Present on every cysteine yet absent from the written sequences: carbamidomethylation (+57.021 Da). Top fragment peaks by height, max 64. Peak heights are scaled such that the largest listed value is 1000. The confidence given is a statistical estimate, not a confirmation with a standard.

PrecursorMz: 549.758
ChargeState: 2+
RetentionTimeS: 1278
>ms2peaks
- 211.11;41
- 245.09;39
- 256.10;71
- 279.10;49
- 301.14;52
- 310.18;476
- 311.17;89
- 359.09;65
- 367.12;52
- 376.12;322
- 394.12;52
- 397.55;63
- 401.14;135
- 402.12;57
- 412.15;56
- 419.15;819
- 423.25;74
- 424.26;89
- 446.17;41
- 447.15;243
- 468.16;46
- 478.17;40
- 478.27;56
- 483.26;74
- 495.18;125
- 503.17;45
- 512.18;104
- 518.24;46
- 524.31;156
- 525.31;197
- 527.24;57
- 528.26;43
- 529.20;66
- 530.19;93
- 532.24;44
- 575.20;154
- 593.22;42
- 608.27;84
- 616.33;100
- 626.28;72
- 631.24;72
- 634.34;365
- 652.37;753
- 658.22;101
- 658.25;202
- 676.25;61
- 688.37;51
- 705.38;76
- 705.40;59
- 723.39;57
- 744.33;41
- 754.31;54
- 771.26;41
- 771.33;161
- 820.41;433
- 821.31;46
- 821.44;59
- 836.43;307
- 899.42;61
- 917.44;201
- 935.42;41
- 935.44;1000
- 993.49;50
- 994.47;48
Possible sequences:
1) YDD(-h2o)AQTIYK	0.85
Modified residues: dehydration on D3
Monoisotopic mass: 1097.5029 Da
Matched intensity: 64%
Bond coverage: 7 of 8
From protein: Starch-binding associating with outer membrane (SAMN05444388_103394, A0A1M5LA70)
Measured neutral mass: 1097.501 Da
Peaks accounted for: y2+ (310.18); y3+ (423.25); y4+ (524.31); y5+ (652.37); y6+ (723.39); y7+ (820.41); y8+ (935.44); b2+ (279.10); b3+ (376.12); b4+ (447.15); b5+ (575.20); b6+ (676.25); y5-H2O+ (634.34); y6-H2O+ (705.40); y8-H2O+ (917.44); b6-H2O+ (658.25); b7-H2O+ (771.33); a4+ (419.15); DD(-h2o)AQ internal (412.15)

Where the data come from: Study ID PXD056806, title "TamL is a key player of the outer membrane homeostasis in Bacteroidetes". The sample was obtained from Flavobacterium johnsoniae. The study asks what the TamA-like lipoprotein TamL does in the Bacteroidota Flavobacterium johnsoniae, using an IPTG-controlled TamL depletion strain. Cells were grown with IPTG (TamL expressed) or without it (TamL depleted), and outer membrane fractions and outer membrane vesicles were compared by label-free proteomics, with lipidomics and pull-downs as further analyses. The sample: medium: CYE medium. Proteins were cut into peptides with trypsin. Instrument used: timsTOF Pro.